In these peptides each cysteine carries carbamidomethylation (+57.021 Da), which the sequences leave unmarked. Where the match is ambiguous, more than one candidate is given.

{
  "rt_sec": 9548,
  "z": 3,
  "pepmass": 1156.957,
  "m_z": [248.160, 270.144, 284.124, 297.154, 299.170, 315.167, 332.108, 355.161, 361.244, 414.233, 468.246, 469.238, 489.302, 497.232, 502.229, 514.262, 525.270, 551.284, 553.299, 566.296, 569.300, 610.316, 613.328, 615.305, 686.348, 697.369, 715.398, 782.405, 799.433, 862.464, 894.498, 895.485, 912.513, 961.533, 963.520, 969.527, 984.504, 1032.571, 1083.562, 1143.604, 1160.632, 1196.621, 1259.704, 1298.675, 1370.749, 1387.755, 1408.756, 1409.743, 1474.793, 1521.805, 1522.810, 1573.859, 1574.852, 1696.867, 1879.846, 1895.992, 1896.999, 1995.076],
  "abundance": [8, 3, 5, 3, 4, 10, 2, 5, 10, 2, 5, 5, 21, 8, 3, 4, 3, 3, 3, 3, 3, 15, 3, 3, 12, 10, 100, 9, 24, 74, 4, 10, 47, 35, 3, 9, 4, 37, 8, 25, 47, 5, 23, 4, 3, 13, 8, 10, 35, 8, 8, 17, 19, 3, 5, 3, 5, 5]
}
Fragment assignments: 248.160 y2 +TK, 361.244 y3 +L, 489.302 y5 +GA, 715.398 y7 +PE, 862.464 y8 +F, 961.533 y9 +V, 1032.571 y10 +A, 1160.632 y11 +Q, 1259.704 y12 +V, 1387.755 y13 +Q, 1474.793 y14 +S, 1573.859 y15 +V, 686.348 b6, 799.433 b7 +L, 912.513 b8 +I, 969.527 b9 +G, 1408.756 b14, 1521.805 b15 +L, 1895.992 b19, 1995.076 b20 +V, 1143.604 y11-17, 468.246 b4-17, 782.405 b7-17, 894.498 b8-18, 895.485 b8-17, 284.124 internal-GPE, 297.154 internal-SNL-18, 299.170 internal-VQA, 315.167 internal-SNL, 355.161 internal-PEGA, 414.233 internal-VVSQ, 553.299 internal-PEGGVL, 1522.810 b15+i, 1574.852 y15+i, 1896.999 b19+i
Sequence: IKQDSNLIGPEGGVLSSTVVSQVQAVFPEGALTK
Match probability: 0.99
Molecular formula: C153H254N40O51 | Calculated monoisotopic mass: 3467.8512 Da | Explained intensity: 85% | Protein match: Ankyrin-2 (Ank2, Q8C8R3) | Protein's organism: Mus musculus | Neutral mass: 3467.849 Da | Order not shown by the fragments: I1-N6, P10-V14, S16-V19, P28-E29, G30-A31, T33-K34

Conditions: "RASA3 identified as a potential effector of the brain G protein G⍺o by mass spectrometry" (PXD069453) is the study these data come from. The sample was sourced from Mus musculus. Cleavage enzyme: trypsin. Instrument | Q Exactive Plus.